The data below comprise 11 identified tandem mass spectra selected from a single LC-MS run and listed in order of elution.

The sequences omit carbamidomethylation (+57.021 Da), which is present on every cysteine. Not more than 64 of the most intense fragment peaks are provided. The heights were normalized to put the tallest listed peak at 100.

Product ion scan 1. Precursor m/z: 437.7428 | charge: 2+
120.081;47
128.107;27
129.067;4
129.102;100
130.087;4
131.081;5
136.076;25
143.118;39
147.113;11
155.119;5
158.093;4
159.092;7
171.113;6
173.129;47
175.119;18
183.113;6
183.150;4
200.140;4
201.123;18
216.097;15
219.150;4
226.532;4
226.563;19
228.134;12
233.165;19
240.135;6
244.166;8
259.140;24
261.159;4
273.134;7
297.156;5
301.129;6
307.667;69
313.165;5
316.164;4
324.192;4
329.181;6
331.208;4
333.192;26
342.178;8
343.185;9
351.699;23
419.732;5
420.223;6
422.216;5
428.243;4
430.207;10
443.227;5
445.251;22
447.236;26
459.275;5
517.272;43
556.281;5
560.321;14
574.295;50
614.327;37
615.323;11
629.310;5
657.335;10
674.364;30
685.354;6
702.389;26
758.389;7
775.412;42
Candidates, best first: {"VTNINWK": 0.99}
PTMs: none; Chemical formula: C40H63N11O11; Intensity explained: 37%; Bond coverage: 6 of 6
Identified fragments: 147.11 y1; 333.19 y2; 447.24 y3; 560.32 y4; 674.36 y5; 775.41 y6; 201.12 b2; 129.10 y1-H2O; 130.09 y1-NH3; 316.16 y2-NH3; 430.21 y3-NH3; 657.34 y5-NH3; 758.39 y6-NH3; 183.11 b2-H2O; 297.16 b3-H2O; 173.13 a2; 329.18 internal TNI; 342.18 internal NIN; 443.23 internal TNIN; 159.09 imm(W)

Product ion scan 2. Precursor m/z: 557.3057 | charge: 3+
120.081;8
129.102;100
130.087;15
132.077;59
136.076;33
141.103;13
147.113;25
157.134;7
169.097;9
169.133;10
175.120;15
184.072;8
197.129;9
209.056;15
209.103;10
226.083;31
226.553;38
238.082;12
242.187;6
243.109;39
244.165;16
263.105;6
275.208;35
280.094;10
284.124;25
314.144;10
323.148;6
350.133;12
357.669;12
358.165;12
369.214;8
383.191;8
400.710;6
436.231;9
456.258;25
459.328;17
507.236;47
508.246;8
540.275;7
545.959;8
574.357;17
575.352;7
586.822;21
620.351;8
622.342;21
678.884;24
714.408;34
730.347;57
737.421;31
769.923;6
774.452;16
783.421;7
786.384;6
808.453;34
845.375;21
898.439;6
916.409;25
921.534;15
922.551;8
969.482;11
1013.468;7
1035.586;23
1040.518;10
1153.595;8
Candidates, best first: {"NQALAHNLAYDAIKK": 0.99}
PTMs: none; Chemical formula: C74H120N22O22; Intensity explained: 49%; Bond coverage: 12 of 14
Identified fragments: 147.11 y1; 275.21 y2; 459.33 y4; 574.36 y5; 737.42 y6; 369.21 y6(2+); 808.45 y7; 921.53 y8; 1035.59 y9; 586.82 y10(2+); 622.34 y11(2+); 678.88 y12(2+); 714.41 y13(2+); 243.11 b2; 314.14 b3; 129.10 y1-H2O; 130.09 y1-NH3; 769.92 y14-NH3(2+); 226.08 b2-NH3; 540.28 b10-NH3(2+); 323.15 internal AHN; 350.13 internal AYD; 436.23 internal LAHN; 136.08 imm(Y)

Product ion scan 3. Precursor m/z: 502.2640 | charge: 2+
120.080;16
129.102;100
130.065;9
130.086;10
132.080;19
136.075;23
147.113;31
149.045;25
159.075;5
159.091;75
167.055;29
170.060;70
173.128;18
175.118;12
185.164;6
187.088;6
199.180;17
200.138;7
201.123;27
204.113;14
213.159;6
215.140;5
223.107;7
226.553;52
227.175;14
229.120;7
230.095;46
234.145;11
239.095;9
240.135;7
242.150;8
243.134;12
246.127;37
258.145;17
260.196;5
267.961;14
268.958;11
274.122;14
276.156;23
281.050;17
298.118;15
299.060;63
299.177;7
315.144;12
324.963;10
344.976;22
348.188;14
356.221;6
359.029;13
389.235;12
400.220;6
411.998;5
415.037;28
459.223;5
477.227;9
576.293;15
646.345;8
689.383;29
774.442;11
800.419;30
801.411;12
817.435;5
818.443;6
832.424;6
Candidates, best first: {"WQIVENSK": 0.99}
PTMs: none; Chemical formula: C45H70N12O14; Intensity explained: 31%; Bond coverage: 7 of 7
Identified fragments: 147.11 y1; 234.15 y2; 348.19 y3; 477.23 y4; 576.29 y5; 689.38 y6; 817.44 y7; 315.14 b2; 129.10 y1-H2O; 130.09 y1-NH3; 459.22 y4-H2O; 800.42 y7-NH3; 400.22 y7-H2O(2+); 298.12 b2-NH3; 159.09 imm(W)

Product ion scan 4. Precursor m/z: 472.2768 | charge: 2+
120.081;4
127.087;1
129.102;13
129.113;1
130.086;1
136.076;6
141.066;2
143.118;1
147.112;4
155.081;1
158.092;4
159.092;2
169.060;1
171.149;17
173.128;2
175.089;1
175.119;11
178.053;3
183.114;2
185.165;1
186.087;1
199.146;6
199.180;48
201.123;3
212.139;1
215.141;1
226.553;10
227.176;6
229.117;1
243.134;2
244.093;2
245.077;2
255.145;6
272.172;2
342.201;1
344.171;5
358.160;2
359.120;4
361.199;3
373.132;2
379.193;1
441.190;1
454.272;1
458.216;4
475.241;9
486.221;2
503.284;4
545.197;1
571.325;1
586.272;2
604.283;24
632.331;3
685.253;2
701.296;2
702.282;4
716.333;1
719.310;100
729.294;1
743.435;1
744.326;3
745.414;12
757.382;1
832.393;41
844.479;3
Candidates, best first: {"VVLEDQLK": 0.90}
PTMs: none; Chemical formula: C42H74N10O14; Intensity explained: 15%; Bond coverage: 5 of 7
Identified fragments: 147.11 y1; 503.28 y4; 632.33 y5; 745.41 y6; 844.48 y7; 199.15 b2; 129.10 y1-H2O; 130.09 y1-NH3; 171.15 a2
Probably co-isolated: IIDENWR [z=2] - 175.12 y1; 227.18 b2; 342.20 b3; 361.20 y2; 475.24 y3; 604.28 y4; 719.31 y5; 832.39 y6

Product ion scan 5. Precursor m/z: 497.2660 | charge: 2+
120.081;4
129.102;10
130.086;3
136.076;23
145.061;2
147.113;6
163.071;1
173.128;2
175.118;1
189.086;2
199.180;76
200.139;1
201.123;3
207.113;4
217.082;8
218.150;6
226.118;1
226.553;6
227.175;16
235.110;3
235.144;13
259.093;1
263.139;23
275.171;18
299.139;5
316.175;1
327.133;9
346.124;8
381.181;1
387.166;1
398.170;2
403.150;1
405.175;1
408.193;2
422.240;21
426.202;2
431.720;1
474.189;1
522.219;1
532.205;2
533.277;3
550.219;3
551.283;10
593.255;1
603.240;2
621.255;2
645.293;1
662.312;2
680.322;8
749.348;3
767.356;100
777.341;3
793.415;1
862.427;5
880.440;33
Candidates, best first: {"ILSEEFGAK": 0.99}
PTMs: none; Chemical formula: C45H72N10O15; Intensity explained: 74%; Bond coverage: 8 of 8
Identified fragments: 147.11 y1; 218.15 y2; 275.17 y3; 422.24 y4; 551.28 y5; 680.32 y6; 767.36 y7; 880.44 y8; 227.18 b2; 129.10 y1-H2O; 130.09 y1-NH3; 200.14 y2-H2O; 201.12 y2-NH3; 533.28 y5-H2O; 662.31 y6-H2O; 749.35 y7-H2O; 862.43 y8-H2O; 431.72 y8-H2O(2+); 199.18 a2; 189.09 internal SE-CO; 217.08 internal SE; 259.09 internal EE; 346.12 internal SEE; 405.18 internal EFGA; 120.08 imm(F)

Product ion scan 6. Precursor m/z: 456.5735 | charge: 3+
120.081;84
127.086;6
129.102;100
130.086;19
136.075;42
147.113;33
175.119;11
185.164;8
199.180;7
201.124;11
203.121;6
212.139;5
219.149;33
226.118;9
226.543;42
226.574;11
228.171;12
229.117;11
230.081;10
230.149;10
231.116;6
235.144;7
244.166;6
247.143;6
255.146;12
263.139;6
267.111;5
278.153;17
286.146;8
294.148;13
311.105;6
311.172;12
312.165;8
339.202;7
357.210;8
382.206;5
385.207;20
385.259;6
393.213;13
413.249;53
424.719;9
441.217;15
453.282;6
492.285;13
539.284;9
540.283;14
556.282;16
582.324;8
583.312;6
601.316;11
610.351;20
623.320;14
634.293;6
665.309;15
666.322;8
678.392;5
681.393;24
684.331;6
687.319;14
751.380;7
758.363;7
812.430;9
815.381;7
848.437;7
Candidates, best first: {"VKVEPGAM[+15.9949]VYMK": 0.85, "VKVEPGAMVYM[+15.9949]K": 0.10}
PTMs: oxidation on M8; Chemical formula: C61H102N14O17S2; Intensity explained: 39%; Bond coverage: 8 of 11
Identified fragments for the first candidate: 147.11 y1; 278.15 y2; 441.22 y3; 540.28 y4; 687.32 y5; 758.36 y6; 815.38 y7; 228.17 b2; 610.35 b6; 681.39 b7; 129.10 y1-H2O; 130.09 y1-NH3; 623.32 y5-CH4SO; 751.38 y7-CH4SO; 848.44 y8-CH4SO; 226.12 internal PGA; 339.20 internal KVE-H2O; 357.21 internal KVE; 136.08 imm(Y)

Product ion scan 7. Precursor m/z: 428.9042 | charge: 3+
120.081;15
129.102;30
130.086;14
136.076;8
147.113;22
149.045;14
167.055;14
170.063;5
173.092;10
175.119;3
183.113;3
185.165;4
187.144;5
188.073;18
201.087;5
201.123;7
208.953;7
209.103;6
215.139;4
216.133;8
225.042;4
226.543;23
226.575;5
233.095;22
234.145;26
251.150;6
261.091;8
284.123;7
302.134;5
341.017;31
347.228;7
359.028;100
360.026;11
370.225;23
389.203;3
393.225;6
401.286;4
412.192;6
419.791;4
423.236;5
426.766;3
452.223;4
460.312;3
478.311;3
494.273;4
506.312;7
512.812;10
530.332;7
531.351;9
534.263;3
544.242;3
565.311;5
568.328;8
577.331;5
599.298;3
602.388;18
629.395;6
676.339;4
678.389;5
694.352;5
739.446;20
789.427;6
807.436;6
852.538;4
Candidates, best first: {"MEATIHAALLSK": 0.99}
PTMs: none; Chemical formula: C56H97N15O17S; Intensity explained: 40%; Bond coverage: 10 of 11
Identified fragments: 147.11 y1; 234.15 y2; 347.23 y3; 460.31 y4; 531.35 y5; 602.39 y6; 739.45 y7; 370.23 y7(2+); 852.54 y8; 426.77 y8(2+); 512.81 y10(2+); 577.33 y11(2+); 261.09 b2; 129.10 y1-H2O; 130.09 y1-NH3; 216.13 y2-H2O; 568.33 y11-H2O(2+); 233.10 a2; 284.12 internal EAT-H2O; 302.13 internal EAT; 393.23 internal IHAA; 423.24 internal ATIH

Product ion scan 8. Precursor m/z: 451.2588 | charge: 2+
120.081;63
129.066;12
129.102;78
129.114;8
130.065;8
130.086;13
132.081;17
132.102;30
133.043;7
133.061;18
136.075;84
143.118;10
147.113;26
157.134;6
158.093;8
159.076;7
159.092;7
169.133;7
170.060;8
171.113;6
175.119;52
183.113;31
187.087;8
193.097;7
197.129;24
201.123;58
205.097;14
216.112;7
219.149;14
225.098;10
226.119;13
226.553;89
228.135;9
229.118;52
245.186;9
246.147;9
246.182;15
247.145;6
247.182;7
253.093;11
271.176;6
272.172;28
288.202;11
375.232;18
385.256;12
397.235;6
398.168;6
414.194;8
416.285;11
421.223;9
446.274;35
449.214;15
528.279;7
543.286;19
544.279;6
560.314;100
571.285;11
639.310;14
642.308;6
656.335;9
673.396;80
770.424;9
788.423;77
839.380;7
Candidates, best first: {"LDINASIR": 0.99}
PTMs: none; Chemical formula: C38H68N12O13; Intensity explained: 39%; Bond coverage: 7 of 7
Identified fragments: 175.12 y1; 288.20 y2; 375.23 y3; 446.27 y4; 560.31 y5; 673.40 y6; 788.42 y7; 229.12 b2; 158.09 y1-NH3; 271.18 y2-NH3; 543.29 y5-NH3; 770.42 y7-H2O; 201.12 a2; 129.11 imm(R)

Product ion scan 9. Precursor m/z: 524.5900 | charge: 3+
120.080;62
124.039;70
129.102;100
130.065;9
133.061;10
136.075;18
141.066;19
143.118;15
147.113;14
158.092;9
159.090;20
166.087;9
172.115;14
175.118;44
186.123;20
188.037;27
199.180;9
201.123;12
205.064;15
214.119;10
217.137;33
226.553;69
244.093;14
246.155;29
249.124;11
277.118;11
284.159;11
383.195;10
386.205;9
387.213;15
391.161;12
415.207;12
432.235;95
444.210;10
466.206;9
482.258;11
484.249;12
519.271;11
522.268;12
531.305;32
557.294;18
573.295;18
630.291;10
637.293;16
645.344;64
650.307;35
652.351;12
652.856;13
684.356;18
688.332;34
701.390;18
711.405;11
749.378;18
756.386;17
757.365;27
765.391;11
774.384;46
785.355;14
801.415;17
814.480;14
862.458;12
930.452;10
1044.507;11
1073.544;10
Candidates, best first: {"GM[+15.9949]FENVLKDSIM[+15.9949]R": 0.90}
PTMs: oxidation on M2 and oxidation on M12; Chemical formula: C66H110N18O22S2; Intensity explained: 21%; Bond coverage: 5 of 12
Identified fragments: 175.12 y1; 522.27 y4; 637.29 y5; 765.39 y6; 383.20 y6(2+); 684.36 y11(2+); 205.06 b2; 158.09 y1-NH3; 573.30 y5-CH4SO; 701.39 y6-CH4SO; 814.48 y7-CH4SO; 652.35 y11-CH4SO(2+); 141.07 b2-CH4SO; 630.29 b6-CH4SO; 120.08 imm(F); 652.86 y11-CH4SO(2+)+i

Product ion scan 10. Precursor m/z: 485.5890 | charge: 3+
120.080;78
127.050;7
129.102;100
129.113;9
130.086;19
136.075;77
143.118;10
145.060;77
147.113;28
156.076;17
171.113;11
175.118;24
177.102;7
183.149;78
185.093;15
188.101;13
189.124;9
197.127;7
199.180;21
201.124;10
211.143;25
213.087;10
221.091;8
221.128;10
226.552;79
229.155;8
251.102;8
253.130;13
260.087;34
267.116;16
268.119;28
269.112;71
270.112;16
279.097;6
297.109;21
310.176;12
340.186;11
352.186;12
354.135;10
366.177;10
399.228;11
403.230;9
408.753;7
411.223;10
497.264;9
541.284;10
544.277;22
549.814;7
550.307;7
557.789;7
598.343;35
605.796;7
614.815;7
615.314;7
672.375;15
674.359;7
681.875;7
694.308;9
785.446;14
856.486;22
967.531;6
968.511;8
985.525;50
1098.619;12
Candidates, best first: {"SGDPIEALKYAYK": 0.99}
PTMs: none; Chemical formula: C67H103N15O21; Intensity explained: 43%; Bond coverage: 10 of 12
Identified fragments: 147.11 y1; 310.18 y2; 544.28 y4; 672.38 y5; 785.45 y6; 856.49 y7; 985.53 y8; 1098.62 y9; 549.81 y9(2+); 598.34 y10(2+); 399.23 y10(3+); 145.06 b2; 260.09 b3; 129.10 y1-H2O; 130.09 y1-NH3; 967.53 y8-H2O; 968.51 y8-NH3; 127.05 b2-H2O; 340.19 internal PIE; 411.22 internal PIEA; 136.08 imm(Y)

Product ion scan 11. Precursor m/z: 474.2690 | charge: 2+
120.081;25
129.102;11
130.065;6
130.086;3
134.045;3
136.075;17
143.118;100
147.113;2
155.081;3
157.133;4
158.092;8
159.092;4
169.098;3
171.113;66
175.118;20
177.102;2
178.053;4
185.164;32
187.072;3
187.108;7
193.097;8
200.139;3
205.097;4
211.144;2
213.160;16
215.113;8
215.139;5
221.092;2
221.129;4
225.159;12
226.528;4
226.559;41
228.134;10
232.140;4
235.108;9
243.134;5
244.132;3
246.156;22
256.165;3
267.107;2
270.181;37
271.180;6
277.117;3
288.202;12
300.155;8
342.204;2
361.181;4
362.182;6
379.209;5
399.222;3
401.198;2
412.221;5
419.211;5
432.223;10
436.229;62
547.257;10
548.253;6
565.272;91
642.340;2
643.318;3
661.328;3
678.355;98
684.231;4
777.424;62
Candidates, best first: {"GIVLEGFGR": 0.99}
PTMs: none; Chemical formula: C43H70N12O12; Intensity explained: 73%; Bond coverage: 7 of 8
Identified fragments: 175.12 y1; 232.14 y2; 379.21 y3; 436.23 y4; 565.27 y5; 678.36 y6; 777.42 y7; 171.11 b2; 270.18 b3; 158.09 y1-NH3; 215.11 y2-NH3; 362.18 y3-NH3; 547.26 y5-H2O; 661.33 y6-NH3; 143.12 a2; 177.10 internal GF-CO; 185.16 internal IV-CO; 187.07 internal EG; 205.10 internal GF; 213.16 internal IV; 215.14 internal LE-CO; 243.13 internal LE; 300.16 internal LEG; 342.20 internal VLE; 399.22 internal VLEG; 120.08 imm(F)

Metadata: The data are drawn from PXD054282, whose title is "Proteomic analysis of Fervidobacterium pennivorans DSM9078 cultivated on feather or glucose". Species sampled: Fervidobacterium pennivorans DSM 9078. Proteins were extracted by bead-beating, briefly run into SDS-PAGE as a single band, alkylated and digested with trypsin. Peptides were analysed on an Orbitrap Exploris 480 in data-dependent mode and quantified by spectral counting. Proteins were digested with trypsin. Mass spectrometer: Orbitrap Exploris 480.